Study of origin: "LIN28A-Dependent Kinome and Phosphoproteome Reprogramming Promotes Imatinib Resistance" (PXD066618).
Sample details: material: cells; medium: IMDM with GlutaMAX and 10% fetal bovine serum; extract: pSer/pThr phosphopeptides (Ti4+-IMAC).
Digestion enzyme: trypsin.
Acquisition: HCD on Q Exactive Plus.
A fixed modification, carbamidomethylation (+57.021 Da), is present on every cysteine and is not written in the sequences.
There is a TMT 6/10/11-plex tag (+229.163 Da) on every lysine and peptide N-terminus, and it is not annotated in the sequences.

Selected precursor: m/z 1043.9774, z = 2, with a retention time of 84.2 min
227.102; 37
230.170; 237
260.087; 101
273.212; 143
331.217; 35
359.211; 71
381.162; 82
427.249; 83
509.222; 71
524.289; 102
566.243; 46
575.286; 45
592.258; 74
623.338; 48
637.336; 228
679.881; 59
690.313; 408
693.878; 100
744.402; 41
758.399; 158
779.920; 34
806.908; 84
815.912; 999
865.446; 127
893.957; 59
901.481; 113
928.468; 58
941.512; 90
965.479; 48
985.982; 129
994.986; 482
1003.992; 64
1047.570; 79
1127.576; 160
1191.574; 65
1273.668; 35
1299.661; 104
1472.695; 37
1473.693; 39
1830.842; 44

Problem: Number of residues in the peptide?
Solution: Number of residues: 14.

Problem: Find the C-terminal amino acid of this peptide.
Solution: Aspartate (D)

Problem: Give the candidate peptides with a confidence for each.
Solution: ESEDKPEIEDVGS(+79.97)D
Confidence in the match: secure, 99%
Close rivals: none found

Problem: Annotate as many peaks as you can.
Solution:
internal-PE	227.102
cleaved tag	230.170
y3-H3PO4	260.087
a1	331.217
b1	359.211
b3	575.286
b7^2	637.336
b4	690.313
b8^2	693.878
b9^2	758.399
b10-H2O^2	806.908
b10^2	815.912
b11^2	865.446
b12^2	893.957
b13-H3PO4^2	928.468
p-H3PO4^2	994.986
b5	1047.570
b7	1273.668
y10-H3PO4	1299.661

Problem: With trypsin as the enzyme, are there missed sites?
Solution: No missed sites.

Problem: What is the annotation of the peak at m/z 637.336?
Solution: m/z 637.336 is assigned as b7^2, that is, the first 7 residues (ESEDKPE), charge 2+.